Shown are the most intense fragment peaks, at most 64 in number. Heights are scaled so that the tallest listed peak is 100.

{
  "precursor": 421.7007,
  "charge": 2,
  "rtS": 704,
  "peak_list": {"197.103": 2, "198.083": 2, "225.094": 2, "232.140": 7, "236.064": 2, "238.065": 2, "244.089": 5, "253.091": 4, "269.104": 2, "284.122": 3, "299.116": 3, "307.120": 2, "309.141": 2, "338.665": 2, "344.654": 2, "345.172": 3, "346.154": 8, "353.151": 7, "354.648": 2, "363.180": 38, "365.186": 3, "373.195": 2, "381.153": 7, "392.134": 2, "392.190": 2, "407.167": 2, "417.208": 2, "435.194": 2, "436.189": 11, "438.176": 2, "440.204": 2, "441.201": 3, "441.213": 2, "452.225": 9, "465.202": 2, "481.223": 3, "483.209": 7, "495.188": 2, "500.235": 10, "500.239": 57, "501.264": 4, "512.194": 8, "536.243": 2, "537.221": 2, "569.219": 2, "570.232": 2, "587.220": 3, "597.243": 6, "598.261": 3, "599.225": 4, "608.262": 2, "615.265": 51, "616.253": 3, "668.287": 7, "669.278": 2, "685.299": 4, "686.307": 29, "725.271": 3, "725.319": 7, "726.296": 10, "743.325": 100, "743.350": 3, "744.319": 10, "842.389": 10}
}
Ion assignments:
232.14,y2
253.09,int. DH
269.10,int. HM
345.17,y3-H2O
346.15,y3-NH3
363.18,y3
381.15,int. GADH
483.21,y4-NH3
500.24,y4
615.27,y5
668.29,b7
669.28,y6-NH3
686.31,y6
725.32,y7-H2O
726.30,y7-NH3
743.33,y7
842.39,precursor
Potential peptides:
- VGADHMGR (prob. 0.99)
Mods: none; Chemical formula: C33H55N13O11S; Monoisotopic mass: 841.3865 Da; Precursor error: +0.4 ppm; Bonds covered: 7 of 7; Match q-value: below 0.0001; Protein: 5-dehydro-2-deoxygluconokinase IolC (iolC, A0A0H3C6B4); Location: 63-70; Stretches of unproven order: none

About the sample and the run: Derived from Caulobacter vibrioides NA1000. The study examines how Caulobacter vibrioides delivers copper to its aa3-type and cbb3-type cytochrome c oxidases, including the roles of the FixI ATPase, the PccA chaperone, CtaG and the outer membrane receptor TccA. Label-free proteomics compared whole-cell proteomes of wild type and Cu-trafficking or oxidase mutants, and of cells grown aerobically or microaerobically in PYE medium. Recorded for this sample: strain: NA1000; material: whole cells. The peptides come from proteins digested with trypsin. The measurements were made on timsTOF Pro.